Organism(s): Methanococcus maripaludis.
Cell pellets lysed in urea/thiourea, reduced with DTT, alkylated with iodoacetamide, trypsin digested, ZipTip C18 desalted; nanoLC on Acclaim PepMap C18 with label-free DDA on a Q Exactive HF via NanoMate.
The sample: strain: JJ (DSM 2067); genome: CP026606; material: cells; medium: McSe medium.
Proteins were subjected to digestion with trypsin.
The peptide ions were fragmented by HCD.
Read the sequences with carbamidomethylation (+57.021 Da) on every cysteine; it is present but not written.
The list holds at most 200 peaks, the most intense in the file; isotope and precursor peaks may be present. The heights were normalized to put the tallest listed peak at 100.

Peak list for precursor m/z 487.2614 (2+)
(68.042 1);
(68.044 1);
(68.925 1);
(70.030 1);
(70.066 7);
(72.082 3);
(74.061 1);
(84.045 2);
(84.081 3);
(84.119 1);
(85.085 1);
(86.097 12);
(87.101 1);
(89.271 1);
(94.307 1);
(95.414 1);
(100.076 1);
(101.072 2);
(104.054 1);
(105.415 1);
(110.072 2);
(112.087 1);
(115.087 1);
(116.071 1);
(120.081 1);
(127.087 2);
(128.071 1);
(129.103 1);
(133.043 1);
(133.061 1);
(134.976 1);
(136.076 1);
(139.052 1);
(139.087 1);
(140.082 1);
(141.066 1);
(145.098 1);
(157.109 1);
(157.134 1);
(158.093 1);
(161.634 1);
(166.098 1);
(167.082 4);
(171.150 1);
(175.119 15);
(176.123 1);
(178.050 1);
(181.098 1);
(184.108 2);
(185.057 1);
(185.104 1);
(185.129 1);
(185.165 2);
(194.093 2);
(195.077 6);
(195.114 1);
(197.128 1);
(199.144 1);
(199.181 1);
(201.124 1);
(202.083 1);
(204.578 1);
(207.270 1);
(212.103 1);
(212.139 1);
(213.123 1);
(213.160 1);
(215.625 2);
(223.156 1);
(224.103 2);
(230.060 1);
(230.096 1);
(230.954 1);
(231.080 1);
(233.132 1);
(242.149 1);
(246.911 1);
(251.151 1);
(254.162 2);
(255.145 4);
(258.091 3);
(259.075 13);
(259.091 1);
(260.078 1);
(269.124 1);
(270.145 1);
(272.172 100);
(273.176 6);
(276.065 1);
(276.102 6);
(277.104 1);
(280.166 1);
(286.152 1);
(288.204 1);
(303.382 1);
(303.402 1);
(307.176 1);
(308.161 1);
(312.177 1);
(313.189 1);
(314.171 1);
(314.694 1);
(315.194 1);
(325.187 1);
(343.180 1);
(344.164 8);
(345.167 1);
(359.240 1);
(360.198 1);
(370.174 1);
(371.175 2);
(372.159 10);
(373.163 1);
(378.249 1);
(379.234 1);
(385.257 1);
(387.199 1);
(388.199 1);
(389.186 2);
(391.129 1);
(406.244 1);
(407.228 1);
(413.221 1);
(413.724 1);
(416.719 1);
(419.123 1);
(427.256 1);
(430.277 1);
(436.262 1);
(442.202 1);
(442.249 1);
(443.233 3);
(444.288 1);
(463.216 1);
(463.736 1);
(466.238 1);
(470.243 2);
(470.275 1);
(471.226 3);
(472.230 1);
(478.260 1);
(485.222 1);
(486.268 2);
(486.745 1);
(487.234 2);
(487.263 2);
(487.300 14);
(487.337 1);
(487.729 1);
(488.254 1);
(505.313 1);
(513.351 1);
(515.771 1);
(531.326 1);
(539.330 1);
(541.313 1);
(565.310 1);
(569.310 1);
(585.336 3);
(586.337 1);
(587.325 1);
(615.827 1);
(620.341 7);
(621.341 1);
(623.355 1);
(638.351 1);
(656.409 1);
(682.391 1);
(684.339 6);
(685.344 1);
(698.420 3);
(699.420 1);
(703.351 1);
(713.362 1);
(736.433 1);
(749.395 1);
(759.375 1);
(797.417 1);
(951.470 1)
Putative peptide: QM[+15.9949]IVVDPR
Confidence in the match: 98%
Modifications: oxidation on M2 | Theoretical neutral mass: 972.5063 Da | Matched intensity: 64% | Bonds covered: 5 of 7 | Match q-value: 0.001 | From protein: Tungsten-containing formylmethanofuran dehydrogenase 2 subunit B (fwdB, Q6LWL8) | Location: 183-190 | Order not fixed by the main ion series: Q1-M2
Fragment ions:
* 272.17 = y2
* 175.12 = y1
* 259.08 = b2-NH3
* 86.10 = immonium L/I
* 372.16 = b3-NH3
* 70.07 = immonium P
* 684.34 = b6-H2O
* 273.18 = y2 M+1
* 276.10 = b2
* 255.15 = y2-NH3
* 72.08 = immonium V
* 585.34 = y5
* 471.23 = b4-NH3
* 698.42 = y6
* 258.09 = b2-H2O
* 470.24 = b4-H2O
* 389.19 = b3
* 371.18 = b3-H2O
* 487.26 = precursor++
* 101.07 = a1
* 84.05 = immonium Q-NH3
* 185.17 = IV-CO internal
* 254.16 = y2-H2O
* 212.10 = b2-CH4SO
* 112.09 = immonium R-NH3
* 158.09 = y1-NH3
* 685.34 = b6-H2O M+1
* 569.31 = b5-H2O
* 213.16 = IV internal
* 699.42 = y6 M+1
* 157.11 = y1-H2O
* 373.16 = b3-NH3 M+1
* 586.34 = y5 M+1
* 176.12 = y1 M+1
* 260.08 = b2-NH3 M+1
* 325.19 = b3-CH4SO
* 360.20 = M[+15.9949]IV internal
* 314.17 = VVD internal
* 387.20 = y3
* 87.10 = immonium L/I M+1
* 427.26 = IVVD internal
* 472.23 = b4-NH3 M+1
* 638.35 = b6-CH4SO
* 104.05 = immonium M
* 370.17 = y3-NH3
* 277.10 = b2 M+1
* 587.33 = b5
* 199.14 = VV internal
* 388.20 = y3 M+1
* 478.26 = precursor-H2O++
* 171.15 = VV-CO internal